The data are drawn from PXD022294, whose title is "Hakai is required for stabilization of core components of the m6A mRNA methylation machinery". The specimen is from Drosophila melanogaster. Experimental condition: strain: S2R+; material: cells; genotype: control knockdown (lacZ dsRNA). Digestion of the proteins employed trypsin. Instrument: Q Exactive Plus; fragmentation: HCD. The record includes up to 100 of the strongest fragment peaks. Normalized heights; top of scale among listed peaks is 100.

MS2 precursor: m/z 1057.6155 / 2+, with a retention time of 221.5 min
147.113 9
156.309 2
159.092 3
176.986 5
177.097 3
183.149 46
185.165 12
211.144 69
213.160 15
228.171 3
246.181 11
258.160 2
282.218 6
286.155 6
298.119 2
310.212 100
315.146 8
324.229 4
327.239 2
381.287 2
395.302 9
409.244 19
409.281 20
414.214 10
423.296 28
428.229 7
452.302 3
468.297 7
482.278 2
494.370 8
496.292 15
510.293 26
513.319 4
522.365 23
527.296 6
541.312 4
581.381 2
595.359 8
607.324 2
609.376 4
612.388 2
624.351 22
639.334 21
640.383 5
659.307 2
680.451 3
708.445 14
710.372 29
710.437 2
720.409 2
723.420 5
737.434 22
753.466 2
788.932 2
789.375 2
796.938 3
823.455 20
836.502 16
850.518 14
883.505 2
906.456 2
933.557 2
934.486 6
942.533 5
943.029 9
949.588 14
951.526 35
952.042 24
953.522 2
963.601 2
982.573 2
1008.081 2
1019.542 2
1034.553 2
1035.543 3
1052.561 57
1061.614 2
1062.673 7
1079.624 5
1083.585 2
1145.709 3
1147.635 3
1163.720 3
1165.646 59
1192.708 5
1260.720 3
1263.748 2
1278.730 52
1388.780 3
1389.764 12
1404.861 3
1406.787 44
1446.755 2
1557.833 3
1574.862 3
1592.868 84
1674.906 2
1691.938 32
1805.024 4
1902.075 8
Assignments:
310.21 → b3
1592.87 → y13
211.14 → LP internal
1165.65 → y10
1052.56 → y9
1278.73 → y11
183.15 → LP-CO internal
1406.79 → y12
1691.94 → y14
710.37 → y6
423.30 → b4
510.29 → y4
522.37 → b5
624.35 → PIVWQ internal
737.43 → PIVWQL internal
639.33 → y5
823.46 → y7
409.24 → y3
836.50 → b7
496.29 → PIVW internal
213.16 → b2
949.59 → b8
708.45 → b6
185.17 → a2
1389.76 → y12-NH3
246.18 → y2
414.21 → VWQ internal
395.30 → a4
943.03 → y16-NH3++
147.11 → y1
1902.08 → y16
315.15 → WQ internal
494.37 → a5
1062.67 → b9
428.23 → WQL internal
286.16 → VW internal
527.30 → IVWQ internal
934.49 → y8-NH3
282.22 → a3
942.53 → y16-H2O++
324.23 → LPI internal
1805.02 → y15
541.31 → WQLL internal
1388.78 → y12-H2O
159.09 → Imm-W
1404.86 → b12
1260.72 → y11-H2O
228.17 → y2-H2O
1145.71 → b10-H2O
1574.86 → y13-H2O
680.45 → a6
796.94 → y13++
1147.64 → y10-H2O
1163.72 → b10
1035.54 → y9-NH3
1034.55 → y9-H2O
1674.91 → y14-NH3
1008.08 → y17++
258.16 → VW-CO internal
Peptide: VLPIVWQLLTQIAETYVK 0.99
Theoretical neutral mass: 2113.2187 Da
Precursor mass error: -1.1 ppm
Species: Drosophila melanogaster
Residues whose order the peaks leave open: none